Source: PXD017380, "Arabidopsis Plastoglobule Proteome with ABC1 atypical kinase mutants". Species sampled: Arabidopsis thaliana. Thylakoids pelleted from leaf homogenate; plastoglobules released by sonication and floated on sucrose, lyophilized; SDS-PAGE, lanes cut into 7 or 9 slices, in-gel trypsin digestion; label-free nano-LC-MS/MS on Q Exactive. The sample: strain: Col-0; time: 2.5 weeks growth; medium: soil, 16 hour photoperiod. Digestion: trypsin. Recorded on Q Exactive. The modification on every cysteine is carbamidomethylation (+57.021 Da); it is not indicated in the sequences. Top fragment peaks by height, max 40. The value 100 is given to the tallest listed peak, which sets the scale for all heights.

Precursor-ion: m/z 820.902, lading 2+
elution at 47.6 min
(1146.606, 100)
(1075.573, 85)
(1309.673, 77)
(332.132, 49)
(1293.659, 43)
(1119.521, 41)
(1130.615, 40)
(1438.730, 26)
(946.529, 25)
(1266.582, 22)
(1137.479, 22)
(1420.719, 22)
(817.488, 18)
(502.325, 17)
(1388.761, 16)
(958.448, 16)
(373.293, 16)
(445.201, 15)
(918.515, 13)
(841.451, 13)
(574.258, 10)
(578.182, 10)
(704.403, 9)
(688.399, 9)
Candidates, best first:
- MAEYAEELW(ox)ELLK, 0.75
Fragment ions:
| m/z | ion |
|---|---|
| 332.132 | b3 |
| 502.325 | y4 |
| 574.258 | int EELW(ox) |
| 704.403 | y5 |
| 817.488 | y6 |
| 946.529 | y7 |
| 1075.573 | y8 |
| 1146.606 | y9 |
| 1309.673 | y10 |
| 1420.719 | y11-H2O |
| 1438.730 | y11 |